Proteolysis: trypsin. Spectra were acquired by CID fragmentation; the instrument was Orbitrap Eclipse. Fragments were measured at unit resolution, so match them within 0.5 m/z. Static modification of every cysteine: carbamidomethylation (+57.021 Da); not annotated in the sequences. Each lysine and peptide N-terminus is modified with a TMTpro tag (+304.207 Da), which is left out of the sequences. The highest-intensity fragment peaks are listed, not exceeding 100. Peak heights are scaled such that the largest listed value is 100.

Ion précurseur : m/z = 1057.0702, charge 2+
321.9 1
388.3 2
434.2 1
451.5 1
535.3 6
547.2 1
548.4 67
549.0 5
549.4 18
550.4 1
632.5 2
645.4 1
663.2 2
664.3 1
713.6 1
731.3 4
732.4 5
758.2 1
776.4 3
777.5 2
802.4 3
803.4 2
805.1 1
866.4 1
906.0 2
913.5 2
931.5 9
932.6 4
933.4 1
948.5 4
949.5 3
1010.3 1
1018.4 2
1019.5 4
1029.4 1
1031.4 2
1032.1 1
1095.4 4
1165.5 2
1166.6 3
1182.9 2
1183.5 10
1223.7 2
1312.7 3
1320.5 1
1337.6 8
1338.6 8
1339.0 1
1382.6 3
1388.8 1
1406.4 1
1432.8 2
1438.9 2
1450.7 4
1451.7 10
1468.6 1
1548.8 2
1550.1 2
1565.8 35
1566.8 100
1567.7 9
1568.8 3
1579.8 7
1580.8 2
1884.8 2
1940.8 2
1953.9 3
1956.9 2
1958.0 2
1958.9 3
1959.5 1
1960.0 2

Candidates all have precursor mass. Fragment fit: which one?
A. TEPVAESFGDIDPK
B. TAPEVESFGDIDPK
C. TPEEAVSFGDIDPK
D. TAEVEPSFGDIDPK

A
b and y ion matches: 18 for A, 14 for B, 14 for C and 13 for D.

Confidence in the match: 0.99
Matched peaks: 535.3 is b(2); 548.4 is y(2); 632.5 is b(3); 731.3 is b(4); 732.4 is y(11)-H2O 2+; 776.4 is y(4); 802.4 is b(5); 803.4 is b(5) isotope; 913.5 is b(6)-H2O; 931.5 is b(6); 932.6 is b(6) isotope; 948.5 is y(6); 1018.4 is b(7); 1095.4 is y(7); 1337.6 is b(10); 1382.6 is y(10); 1432.8 is b(11)-H2O; 1450.7 is b(11); 1565.8 is b(12)